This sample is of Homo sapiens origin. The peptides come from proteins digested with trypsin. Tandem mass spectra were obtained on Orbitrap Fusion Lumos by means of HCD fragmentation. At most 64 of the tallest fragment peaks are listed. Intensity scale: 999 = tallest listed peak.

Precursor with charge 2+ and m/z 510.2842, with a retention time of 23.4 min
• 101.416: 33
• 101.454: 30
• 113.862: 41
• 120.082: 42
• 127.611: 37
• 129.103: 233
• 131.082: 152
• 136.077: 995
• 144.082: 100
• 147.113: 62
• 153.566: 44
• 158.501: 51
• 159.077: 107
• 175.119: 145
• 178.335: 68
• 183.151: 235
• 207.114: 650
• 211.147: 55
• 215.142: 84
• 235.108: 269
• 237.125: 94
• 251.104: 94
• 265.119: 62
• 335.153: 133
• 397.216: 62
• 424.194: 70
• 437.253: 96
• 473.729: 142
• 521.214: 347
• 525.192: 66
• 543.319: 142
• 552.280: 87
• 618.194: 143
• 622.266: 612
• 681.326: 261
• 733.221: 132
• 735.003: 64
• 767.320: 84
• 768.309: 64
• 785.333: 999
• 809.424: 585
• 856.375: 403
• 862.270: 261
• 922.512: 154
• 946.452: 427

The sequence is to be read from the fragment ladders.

Precursor record: m/z 510.2842 | charge 2+ | neutral mass 1018.554 Da.

Series: y; read from: C-terminus; start: water plus a proton (19.018):
y1 175.119: +156.101 = R
y3 437.253: +262.134 = perhaps V + Y (order unknown)
y4 552.280: +115.027 = D
y5 681.326: +129.046 = E
y6 809.424: +128.098 = K
y7 922.512: +113.088 = L/I
From the last y ion up to MH+: 97.05 = P

Partial sequence: PLKED{262.134}R. Any L could be I.

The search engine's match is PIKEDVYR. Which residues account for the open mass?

Gap 262.134 -> VY (262.132)
The whole peptide comes to 1018.545 Da, against 1018.554 measured.

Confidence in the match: 0.99
Explained peaks: 136.077: Imm-Y, 809.424: y6, 681.326: y5, 183.151: a2, 922.512: y7, 175.119: y1, 437.253: y3, 552.280: y4, 211.147: b2